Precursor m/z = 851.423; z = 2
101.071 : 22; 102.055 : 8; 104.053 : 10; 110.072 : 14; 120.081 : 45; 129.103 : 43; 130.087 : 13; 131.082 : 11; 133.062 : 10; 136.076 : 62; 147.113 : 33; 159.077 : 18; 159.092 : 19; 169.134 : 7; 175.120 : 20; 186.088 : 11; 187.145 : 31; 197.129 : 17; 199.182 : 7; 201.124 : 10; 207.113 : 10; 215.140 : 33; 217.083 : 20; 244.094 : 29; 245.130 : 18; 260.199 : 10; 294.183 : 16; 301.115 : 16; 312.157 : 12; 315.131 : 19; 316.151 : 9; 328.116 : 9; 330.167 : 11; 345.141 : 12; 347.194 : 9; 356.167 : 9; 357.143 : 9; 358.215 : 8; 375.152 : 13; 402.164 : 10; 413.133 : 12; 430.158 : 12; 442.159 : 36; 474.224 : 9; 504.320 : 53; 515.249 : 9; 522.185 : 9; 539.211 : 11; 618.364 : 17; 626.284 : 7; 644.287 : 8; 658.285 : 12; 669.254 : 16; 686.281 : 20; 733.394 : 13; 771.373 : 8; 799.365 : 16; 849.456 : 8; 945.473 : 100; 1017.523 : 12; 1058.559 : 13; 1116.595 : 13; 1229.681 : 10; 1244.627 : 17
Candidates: {"LTDQGEIPDDNPFIK": "99%"}
PTMs: none; Elemental formula: C75H116N18O27; Share of listed intensity explained: 59%; Cleavages seen: 11 of 14; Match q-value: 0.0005; Observed mass: 1700.831 Da; Order not fixed by the main ion series: L1-T2, P8-D9, P12-F13
Annotation: 101.071 imm(Q); 102.055 imm(E); 120.081 imm(F); 129.103 y1-H2O; 130.087 y1-NH3; 147.113 y1; 187.145 a2; 197.129 b2-H2O; 215.140 b2; 260.199 y2; 301.115 internal DQG; 312.157 b3-H2O; 315.131 internal QGE; 328.116 internal PDD; 330.167 b3; 345.141 internal TDQ; 358.215 internal PFI; 402.164 internal TDQG; 430.158 internal DQGE; 442.159 internal PDDN; 504.320 y4; 515.249 b5; 539.211 internal PDDNP; 618.364 y5; 626.284 b6-H2O; 644.287 b6; 686.281 internal PDDNPF; 733.394 y6; 945.473 y8; 1058.559 y9; 1244.627 y11

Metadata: Recorded for this sample: organism: human gut metagenome; material: feces; clinical group: healthy. The protease here was trypsin. Measured on orbitrap (HCD).